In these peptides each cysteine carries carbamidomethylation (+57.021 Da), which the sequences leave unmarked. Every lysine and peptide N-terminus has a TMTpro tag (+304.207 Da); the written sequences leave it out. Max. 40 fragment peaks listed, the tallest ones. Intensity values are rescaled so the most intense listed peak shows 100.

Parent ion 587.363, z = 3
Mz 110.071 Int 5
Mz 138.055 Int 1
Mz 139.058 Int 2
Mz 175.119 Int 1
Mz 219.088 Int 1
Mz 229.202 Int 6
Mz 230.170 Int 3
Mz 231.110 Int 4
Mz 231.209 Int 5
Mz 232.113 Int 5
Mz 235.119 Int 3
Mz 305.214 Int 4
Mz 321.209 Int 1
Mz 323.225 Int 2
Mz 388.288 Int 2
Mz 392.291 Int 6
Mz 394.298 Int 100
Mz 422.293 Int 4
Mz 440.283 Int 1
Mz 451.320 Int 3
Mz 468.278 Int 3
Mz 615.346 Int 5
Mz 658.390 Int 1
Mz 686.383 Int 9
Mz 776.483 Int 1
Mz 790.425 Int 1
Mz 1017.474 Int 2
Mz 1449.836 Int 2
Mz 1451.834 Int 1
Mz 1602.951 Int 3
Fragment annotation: {"y1": 451.320, "b5": 790.425, "intact tag": 305.214}
Peptide call: AGIEDSKK
ID confidence: 90%
Backbone bonds with an ion: 2 of 7
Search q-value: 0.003

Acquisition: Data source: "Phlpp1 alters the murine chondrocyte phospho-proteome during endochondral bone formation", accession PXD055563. The specimen is from Mus musculus. Recorded for this sample: material: chondrocytes; extract: total protein (unenriched); fraction: 07. The peptides come from proteins digested with trypsin. The mass spectrometer was Orbitrap Fusion Lumos.